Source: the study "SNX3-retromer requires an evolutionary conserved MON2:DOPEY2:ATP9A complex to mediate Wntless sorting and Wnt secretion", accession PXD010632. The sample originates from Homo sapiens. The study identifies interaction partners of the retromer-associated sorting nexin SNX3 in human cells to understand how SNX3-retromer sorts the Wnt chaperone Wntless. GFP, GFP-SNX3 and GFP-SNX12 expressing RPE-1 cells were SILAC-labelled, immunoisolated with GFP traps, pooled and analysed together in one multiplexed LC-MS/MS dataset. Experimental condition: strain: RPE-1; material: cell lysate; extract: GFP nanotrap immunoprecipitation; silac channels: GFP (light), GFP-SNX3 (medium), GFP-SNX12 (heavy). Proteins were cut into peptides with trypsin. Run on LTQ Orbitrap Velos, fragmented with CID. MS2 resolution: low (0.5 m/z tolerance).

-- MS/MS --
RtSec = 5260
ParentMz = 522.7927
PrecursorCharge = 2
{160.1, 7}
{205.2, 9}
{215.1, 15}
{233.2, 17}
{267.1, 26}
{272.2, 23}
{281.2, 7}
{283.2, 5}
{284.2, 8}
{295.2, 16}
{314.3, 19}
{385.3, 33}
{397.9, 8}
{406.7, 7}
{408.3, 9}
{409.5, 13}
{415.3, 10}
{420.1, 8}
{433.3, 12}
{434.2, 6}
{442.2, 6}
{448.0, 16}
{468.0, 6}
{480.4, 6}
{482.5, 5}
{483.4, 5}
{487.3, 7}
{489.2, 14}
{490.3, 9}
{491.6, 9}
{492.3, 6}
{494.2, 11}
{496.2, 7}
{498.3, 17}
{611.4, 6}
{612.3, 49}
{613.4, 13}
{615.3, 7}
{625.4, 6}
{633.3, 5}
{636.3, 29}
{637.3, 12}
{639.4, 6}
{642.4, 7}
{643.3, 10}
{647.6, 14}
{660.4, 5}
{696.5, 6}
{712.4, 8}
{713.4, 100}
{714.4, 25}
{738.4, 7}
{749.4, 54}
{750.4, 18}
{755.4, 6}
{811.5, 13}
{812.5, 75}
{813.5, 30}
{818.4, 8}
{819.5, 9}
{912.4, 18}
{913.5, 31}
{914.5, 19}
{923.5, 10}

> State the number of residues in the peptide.
9 residues in total.

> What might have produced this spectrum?
MTVTNLLSR(+10.01) - confident, 99%

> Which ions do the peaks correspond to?
ion	m/z
y6	713.4
y7	812.5
y5	612.3
y3	385.3
y8	913.5
y7+i	813.5
y6+i	714.4
y2	272.2
y8+i	914.5
y4	498.3
b2	233.2
b2-H2O	215.1
y5+i	613.4
b4	433.3
b6-NH3	643.3
b4-H2O	415.3
a2	205.2
b6-H2O	642.4
y7²⁺	406.7
b7-H2O	755.4
y4-H2O	480.4
b6	660.4

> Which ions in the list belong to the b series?
b2, b4 and b6.